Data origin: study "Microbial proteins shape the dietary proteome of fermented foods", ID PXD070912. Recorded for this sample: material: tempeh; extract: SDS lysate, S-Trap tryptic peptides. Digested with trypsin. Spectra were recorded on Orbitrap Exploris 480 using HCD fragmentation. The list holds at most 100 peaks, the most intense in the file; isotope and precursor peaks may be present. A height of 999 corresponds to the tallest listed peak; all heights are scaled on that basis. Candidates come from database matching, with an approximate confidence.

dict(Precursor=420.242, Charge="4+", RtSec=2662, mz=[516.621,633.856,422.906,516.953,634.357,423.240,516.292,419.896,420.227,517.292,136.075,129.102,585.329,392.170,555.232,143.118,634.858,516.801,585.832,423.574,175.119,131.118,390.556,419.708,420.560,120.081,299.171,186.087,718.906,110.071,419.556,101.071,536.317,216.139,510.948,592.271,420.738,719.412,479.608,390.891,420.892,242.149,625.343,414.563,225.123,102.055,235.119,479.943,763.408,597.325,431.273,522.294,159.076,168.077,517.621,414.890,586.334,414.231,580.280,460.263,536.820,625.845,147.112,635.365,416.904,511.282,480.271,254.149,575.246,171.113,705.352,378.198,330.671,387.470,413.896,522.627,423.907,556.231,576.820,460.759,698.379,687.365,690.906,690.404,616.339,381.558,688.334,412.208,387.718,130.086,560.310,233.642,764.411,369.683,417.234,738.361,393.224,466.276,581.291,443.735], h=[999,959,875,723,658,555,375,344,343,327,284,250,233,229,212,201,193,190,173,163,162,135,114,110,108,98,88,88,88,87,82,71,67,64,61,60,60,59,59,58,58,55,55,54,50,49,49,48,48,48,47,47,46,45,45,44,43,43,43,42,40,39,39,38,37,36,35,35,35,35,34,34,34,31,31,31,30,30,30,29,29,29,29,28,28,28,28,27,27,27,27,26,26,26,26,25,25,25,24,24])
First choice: IQGIPHLRPAEYKR (very high)
Cleavages seen: 10 of 13 | Neutral mass: 1676.939 Da | Residues whose order the peaks leave open: P9-E11, Y12-K13
Assignments:
- y1+, 175.119
- y3+, 466.276
- y3++, 233.642
- y6+, 763.408
- y7++, 460.263
- y8++, 516.801
- y9++, 585.329
- y9+++, 390.556
- y10++, 633.856
- y10+++, 422.906
- y11++, 690.404
- y12++, 718.906
- y12+++, 479.608
- y13+++, 522.294
- b2+, 242.149
- b3+, 299.171
- y9-NH3++, 576.820
- y10-NH3++, 625.343
- b2-NH3+, 225.123
- int(GI-CO), 143.118
- int(GI), 171.113
- int(QG), 186.087
- int(PH), 235.119
- Imm-Q, 101.071
- Imm-E, 102.055
- Imm-H, 110.071
- Imm-Y, 136.075
- y9+++ isotope, 390.891
- y10+++ isotope, 423.240
- y10+++ 2nd isotope, 423.574
- y10+++ 3rd isotope, 423.907
- y12+++ isotope, 479.943
- y13+++ isotope, 522.627
- y9++ isotope, 585.832
- y9++ 2nd isotope, 586.334
- y10-NH3++ isotope, 625.845
- y10++ isotope, 634.357
- y10++ 2nd isotope, 634.858
- y10++ 3rd isotope, 635.365
- y11++ isotope, 690.906
- y12++ isotope, 719.412
- y6+ isotope, 764.411